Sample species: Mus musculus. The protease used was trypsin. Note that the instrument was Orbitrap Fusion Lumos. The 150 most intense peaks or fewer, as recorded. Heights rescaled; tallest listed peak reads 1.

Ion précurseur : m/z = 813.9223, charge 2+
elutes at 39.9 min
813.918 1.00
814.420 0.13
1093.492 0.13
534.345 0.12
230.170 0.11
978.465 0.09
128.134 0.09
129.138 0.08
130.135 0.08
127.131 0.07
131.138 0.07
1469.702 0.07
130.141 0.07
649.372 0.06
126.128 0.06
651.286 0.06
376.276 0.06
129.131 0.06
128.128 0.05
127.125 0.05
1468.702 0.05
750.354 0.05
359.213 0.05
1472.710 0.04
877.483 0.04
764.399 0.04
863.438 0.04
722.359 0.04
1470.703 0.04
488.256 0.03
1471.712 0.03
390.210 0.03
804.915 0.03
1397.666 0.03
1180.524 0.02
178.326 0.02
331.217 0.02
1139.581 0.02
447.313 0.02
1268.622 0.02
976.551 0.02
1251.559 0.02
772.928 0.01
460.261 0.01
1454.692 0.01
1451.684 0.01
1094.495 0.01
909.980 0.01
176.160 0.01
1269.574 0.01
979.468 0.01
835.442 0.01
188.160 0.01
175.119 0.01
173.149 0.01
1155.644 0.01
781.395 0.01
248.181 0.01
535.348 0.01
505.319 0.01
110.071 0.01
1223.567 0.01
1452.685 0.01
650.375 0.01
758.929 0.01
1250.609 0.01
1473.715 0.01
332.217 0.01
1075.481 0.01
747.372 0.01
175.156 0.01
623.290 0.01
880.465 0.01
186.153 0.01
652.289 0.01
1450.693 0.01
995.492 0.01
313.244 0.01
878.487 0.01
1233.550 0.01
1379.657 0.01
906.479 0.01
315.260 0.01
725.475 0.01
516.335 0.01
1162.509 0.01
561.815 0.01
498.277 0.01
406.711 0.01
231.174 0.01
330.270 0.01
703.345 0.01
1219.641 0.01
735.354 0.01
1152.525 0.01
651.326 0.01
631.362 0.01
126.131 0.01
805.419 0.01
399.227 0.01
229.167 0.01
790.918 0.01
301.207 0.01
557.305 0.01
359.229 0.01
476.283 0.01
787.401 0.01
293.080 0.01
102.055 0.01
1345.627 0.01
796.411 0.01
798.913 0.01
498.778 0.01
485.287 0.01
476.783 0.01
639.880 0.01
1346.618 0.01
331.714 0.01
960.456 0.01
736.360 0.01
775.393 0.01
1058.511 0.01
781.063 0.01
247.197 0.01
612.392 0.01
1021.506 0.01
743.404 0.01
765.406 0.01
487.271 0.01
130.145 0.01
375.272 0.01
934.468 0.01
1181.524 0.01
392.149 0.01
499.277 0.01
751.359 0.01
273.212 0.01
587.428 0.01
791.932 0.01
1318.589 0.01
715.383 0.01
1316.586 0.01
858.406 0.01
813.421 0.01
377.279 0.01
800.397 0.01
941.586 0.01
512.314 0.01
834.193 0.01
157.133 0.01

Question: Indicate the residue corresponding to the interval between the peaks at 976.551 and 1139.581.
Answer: Delta = 163.030; match: methionine (M) with dioxidation (residue mass 163.030).

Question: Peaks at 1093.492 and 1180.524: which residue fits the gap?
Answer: The difference is 87.032, which corresponds to serine (S), residue mass 87.032.

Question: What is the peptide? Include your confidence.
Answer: [+229.1629]-EEM[+31.9898]VLDDSAK[+229.1629] 0.90

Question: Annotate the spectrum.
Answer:
y1 376.28
y2 447.31
y3 534.35
y4 649.37
y5 764.40
y6 877.48
y7 976.55
y8 1139.58
y9 1268.62
b1 359.21
b2 488.26
b3 651.29
b4 750.35
b5 863.44
b6 978.47
b7 1093.49
b8 1180.52
b9 1251.56
y3-H2O 516.34
y4-H2O 631.36
y5-NH3 747.37
y9-H2O 1250.61
b6-H2O 960.46
b7-H2O 1075.48
b8-H2O 1162.51
b9-H2O 1233.55
a1 331.22
a2 460.26
a3 623.29
a4 722.36
a5 835.44
a8 1152.53
a9 1223.57
p-H2O++ 804.92
p++ 813.92
internal EM[+31.9898] 293.08
internal EM[+31.9898]V 392.15
Imm-E 102.06
intact tag 230.17
reporter 126.13
reporter 126.13
reporter 127.13
reporter 127.13
reporter 128.13
reporter 128.13
reporter 129.13
reporter 129.14
reporter 130.14
reporter 130.14
reporter 130.15
reporter 131.14
intact tag M+1 231.17
a1 M+1 332.22
y1 M+1 377.28
y3 M+1 535.35
y4 M+1 650.38
b3 M+1 652.29
b4 M+1 751.36
y5 M+1 765.41
p-H2O++ M+1 805.42
p++ M+1 814.42
y6 M+1 878.49
b6 M+1 979.47
b7 M+1 1094.50
b8 M+1 1181.52

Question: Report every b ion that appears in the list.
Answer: b1, b2, b3, b4, b5, b6, b7, b8 and b9.

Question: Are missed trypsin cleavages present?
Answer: None.

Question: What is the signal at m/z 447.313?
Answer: m/z 447.313 = y2; the last 2 residues (AK), charge 1+.